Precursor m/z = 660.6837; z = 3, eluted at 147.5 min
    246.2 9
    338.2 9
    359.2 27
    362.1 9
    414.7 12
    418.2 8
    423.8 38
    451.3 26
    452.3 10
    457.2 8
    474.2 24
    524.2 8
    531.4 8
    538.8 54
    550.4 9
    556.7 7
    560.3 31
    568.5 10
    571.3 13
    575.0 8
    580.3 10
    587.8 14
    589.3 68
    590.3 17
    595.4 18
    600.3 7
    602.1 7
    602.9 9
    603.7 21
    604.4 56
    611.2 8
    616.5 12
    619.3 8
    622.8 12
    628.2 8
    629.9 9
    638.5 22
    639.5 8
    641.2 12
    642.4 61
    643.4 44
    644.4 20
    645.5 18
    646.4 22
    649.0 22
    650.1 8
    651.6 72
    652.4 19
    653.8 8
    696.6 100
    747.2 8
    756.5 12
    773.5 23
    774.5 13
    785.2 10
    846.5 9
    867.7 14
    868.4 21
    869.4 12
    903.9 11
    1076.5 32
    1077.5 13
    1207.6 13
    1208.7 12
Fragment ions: [(246.2, "y2+"), (359.2, "y3+"), (418.2, "b1+"), (423.8, "b5++"), (457.2, "y4-NH3+"), (474.2, "y4+"), (531.4, "b2+"), (538.8, "b7++"), (571.3, "y5-H2O+"), (589.3, "y5+"), (590.3, "y5+ isotope"), (595.4, "b8-H2O++"), (604.4, "b8++"), (646.4, "b3+"), (696.6, "b10++"), (773.5, "y7+"), (774.5, "y7+ isotope"), (846.5, "b5+"), (868.4, "b13++"), (1076.5, "b7+"), (1077.5, "b7+ isotope"), (1207.6, "b8+"), (1208.7, "b8+ isotope")]
Proposed sequence: [+304.2071]-LLDTVDDMLAN[+0.9840]DIAR
Est. probability: 0.95
Mods: a TMTpro tag on the N-terminus and deamidation on N11 | Mass error: +4.4 ppm | Matched intensity: 48% | Backbone bonds with an ion: 10 of 14 | Protein: EH domain-containing protein 1 (EHD1, Q9H4M9) | Protein positions: 378-392 | Organism: Homo sapiens | Neutral mass: 1979.029 Da | Stretches of unproven order: T4-V5, L9-A10, A14-R15

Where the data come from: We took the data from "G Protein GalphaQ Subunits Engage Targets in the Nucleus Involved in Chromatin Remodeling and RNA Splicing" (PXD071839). The origin of the sample is Homo sapiens. Conditions of this sample: strain: HEK293A; material: cells; extract: streptavidin pulldown of biotinylated proteins; multiplexed conditions: Galphaq(Q209L)-TurboID, Galphaq(wild type)-TurboID, TurboID-CaaX control. Enzyme used for proteolysis: trypsin. Measured on Orbitrap Fusion (CID). Fragment tolerance: 0.5 m/z.